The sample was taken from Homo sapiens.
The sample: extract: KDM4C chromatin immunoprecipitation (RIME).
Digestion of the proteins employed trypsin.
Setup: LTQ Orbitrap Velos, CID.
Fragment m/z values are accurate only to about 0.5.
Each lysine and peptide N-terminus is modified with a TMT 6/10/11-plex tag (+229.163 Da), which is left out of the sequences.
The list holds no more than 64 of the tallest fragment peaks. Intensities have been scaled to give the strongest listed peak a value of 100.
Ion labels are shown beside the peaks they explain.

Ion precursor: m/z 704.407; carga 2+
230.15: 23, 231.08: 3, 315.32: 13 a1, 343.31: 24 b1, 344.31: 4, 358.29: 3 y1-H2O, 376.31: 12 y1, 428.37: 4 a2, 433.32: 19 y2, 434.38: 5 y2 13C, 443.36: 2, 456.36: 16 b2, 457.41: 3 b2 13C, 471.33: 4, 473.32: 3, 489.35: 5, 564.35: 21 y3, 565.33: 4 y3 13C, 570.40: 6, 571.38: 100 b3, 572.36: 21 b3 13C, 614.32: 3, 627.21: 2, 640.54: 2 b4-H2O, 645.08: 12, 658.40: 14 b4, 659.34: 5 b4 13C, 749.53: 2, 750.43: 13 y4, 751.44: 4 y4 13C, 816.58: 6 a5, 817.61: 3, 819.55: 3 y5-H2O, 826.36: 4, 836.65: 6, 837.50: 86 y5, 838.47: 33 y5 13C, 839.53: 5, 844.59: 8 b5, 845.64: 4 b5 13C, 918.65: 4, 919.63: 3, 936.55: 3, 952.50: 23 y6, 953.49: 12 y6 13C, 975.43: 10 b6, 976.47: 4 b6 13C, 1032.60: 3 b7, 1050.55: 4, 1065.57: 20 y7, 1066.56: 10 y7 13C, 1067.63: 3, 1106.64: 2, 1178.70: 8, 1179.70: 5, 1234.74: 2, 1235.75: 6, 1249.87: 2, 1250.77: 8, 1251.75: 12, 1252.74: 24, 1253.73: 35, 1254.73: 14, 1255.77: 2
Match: LIDSWMGK (firm, 99%)
Chemical formula: C59[13C]8H108N12[15N]2O16S | Theoretical neutral mass: 1406.7998 Da | Cleavages seen: 7 of 7 | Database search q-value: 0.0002 | Source protein: ATP-dependent DNA helicase Q1 (RECQL, P46063) | Species: Homo sapiens